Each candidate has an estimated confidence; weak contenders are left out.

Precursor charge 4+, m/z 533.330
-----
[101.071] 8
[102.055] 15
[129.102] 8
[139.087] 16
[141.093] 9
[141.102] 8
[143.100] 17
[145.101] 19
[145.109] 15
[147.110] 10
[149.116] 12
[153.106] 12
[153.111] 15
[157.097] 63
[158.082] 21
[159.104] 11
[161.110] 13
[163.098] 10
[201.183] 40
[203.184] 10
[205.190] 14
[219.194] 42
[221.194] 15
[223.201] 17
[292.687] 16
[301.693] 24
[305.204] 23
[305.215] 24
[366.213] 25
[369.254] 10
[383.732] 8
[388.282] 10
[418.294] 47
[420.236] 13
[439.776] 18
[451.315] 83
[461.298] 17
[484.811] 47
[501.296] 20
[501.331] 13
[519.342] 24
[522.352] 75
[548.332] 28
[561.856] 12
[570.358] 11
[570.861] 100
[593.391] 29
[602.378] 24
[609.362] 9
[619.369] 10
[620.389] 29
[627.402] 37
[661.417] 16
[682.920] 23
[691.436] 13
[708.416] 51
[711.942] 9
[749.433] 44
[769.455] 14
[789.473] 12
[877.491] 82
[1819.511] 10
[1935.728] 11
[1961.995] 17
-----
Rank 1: (itraq8)-LTTEQIK(itraq8)DAAK(itraq8)
Conf.: very high
Alternatives: none found
Modified residues: an iTRAQ 8-plex tag on the N-terminus, an iTRAQ 8-plex tag on K7 and an iTRAQ 8-plex tag on K11 | Theoretical neutral mass: 2129.2824 Da | Explained intensity: 54% | Measured neutral mass: 2129.291 Da
Peak annotations: 101.071 imm(Q), 102.055 imm(E), 305.215 tag ion, 418.294 b1, 451.315 y1, 501.331 b2-H2O, 519.342 b2, 522.352 y2, 548.332 internal-K(itraq8)D, 561.856 y5-H2O^2, 570.861 y5^2, 593.391 y3, 602.378 b3-H2O, 619.369 internal-K(itraq8)DA, 620.389 b3, 627.402 y6^2, 661.417 internal-IK(itraq8)D, 682.920 y7-NH3^2, 691.436 y7^2, 708.416 y4, 711.942 b7^2, 749.433 b4, 769.455 b8^2, 789.473 internal-QIK(itraq8)D, 877.491 b5

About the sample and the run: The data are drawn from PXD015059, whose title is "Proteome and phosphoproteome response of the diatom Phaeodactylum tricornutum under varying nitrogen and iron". Sample source (organism): Phaeodactylum tricornutum. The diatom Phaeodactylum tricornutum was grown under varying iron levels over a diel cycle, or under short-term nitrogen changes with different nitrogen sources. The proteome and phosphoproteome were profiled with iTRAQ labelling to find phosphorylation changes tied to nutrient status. Recorded for this sample: material: cells; fraction: fraction 3. Instrument | LTQ Orbitrap Velos.